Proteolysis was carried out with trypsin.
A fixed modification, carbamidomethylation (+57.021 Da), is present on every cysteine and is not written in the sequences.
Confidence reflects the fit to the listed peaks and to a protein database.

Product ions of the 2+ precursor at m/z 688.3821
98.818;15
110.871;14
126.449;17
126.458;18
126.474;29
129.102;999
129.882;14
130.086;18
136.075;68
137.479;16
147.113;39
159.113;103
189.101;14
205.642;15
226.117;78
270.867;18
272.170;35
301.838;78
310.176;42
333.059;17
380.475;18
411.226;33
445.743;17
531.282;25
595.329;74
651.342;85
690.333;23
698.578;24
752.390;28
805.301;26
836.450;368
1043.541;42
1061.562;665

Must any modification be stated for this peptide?
The answer is no.

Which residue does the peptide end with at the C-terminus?
Residue: lysine (K).

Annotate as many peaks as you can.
{"y1-H2O": 129.102, "y1-NH3": 130.086, "Imm-Y": 136.075, "y1": 147.113, "a2": 159.113, "internal-PQ": 226.117, "y2": 310.176, "y3": 411.226, "y9^2": 531.282, "y10^2": 595.329, "internal-PQPTNI": 651.342, "y7": 836.450, "y9-H2O": 1043.541, "y9": 1061.562}

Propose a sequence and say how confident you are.
SVKPQPTNITYK
Match confidence: 99%

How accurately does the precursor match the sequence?
Expected m/z 688.3826; deviation -0.8 ppm.